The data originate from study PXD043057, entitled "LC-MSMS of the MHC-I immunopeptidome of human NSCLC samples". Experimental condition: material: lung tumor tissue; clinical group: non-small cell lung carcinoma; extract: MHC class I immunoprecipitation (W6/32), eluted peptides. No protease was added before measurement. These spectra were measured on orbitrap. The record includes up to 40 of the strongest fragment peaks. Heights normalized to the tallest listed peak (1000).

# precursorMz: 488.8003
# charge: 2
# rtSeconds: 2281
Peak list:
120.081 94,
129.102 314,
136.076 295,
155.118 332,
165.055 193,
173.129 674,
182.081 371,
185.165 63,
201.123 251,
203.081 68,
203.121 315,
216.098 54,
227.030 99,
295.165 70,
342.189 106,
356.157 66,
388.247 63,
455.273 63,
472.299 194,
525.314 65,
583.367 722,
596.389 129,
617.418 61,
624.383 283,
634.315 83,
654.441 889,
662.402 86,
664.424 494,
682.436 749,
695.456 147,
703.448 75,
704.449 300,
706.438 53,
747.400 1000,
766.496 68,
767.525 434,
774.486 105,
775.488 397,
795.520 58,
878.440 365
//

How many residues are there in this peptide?
Peptide length = 8 residues.

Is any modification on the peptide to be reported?
Nope.

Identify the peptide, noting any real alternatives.
GQRLKVIY (99%)

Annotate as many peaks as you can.
654.441 (a6); 682.436 (b6); 583.367 (b5); 664.424 (b6-18); 767.525 (a7); 182.081 (y1); 136.076 (imm Y); 342.189 (b3); 774.486 (y6-17); 295.165 (y2); 455.273 (b4); 795.520 (b7)

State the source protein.
Misshapen-like kinase 1 (MINK1, Q8N4C8), residues 1174 to 1181 (other genes whose proteins hold it: 1).